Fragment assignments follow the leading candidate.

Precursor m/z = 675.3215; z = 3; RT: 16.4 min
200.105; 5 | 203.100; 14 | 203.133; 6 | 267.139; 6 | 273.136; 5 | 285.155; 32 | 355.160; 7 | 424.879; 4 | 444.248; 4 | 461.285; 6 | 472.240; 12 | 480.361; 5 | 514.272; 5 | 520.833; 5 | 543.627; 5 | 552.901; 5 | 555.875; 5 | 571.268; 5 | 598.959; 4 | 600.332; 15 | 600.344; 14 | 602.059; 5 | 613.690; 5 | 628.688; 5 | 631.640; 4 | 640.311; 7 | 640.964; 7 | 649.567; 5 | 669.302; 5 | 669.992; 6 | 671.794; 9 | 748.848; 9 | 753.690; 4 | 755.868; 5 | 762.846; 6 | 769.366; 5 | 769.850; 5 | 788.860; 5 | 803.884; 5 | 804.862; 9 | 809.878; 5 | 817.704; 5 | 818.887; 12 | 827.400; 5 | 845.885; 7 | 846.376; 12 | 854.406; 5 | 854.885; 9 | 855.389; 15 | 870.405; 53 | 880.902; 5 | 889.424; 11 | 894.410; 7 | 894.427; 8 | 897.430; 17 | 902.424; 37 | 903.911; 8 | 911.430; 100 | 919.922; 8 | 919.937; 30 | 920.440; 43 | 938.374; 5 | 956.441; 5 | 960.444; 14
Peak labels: 203.100 is y_2, 285.155 is b_3, 355.160 is b_4-NH3, 472.240 is QETL internal, 827.400 is b_8-H2O, 845.885 is b_15-H2O^2, 846.376 is b_15-NH3^2, 854.885 is b_15^2, 855.389 is b_15^2 iso1, 870.405 is y_15^2, 902.424 is b_16-H2O^2, 911.430 is b_16^2, 919.937 is y_16^2, 920.440 is y_16^2 iso1, 960.444 is b_9
Candidate peptides:
1. NAVSSEEKDDFKQETLPS [90%]
Modifications: none; Chemical formula: C85H134N22O35; Calculated monoisotopic mass: 2022.9382 Da; Mass error: +2.2 ppm; Intensity explained: 55%; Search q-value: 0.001; Protein: Osteopontin (Spp1, P10923); Protein positions: 58-75; Precursor neutral mass: 2022.943 Da; Stretches of unproven order: N1-A2, S4-D9, D10-T15, P17-S18

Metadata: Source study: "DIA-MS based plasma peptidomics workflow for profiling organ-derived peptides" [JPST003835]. Species: Mus musculus. Recorded for this sample: material: plasma; extract: endogenous peptide extract. The peptides were analyzed without enzymatic digestion. MS instrument: timsTOF HT.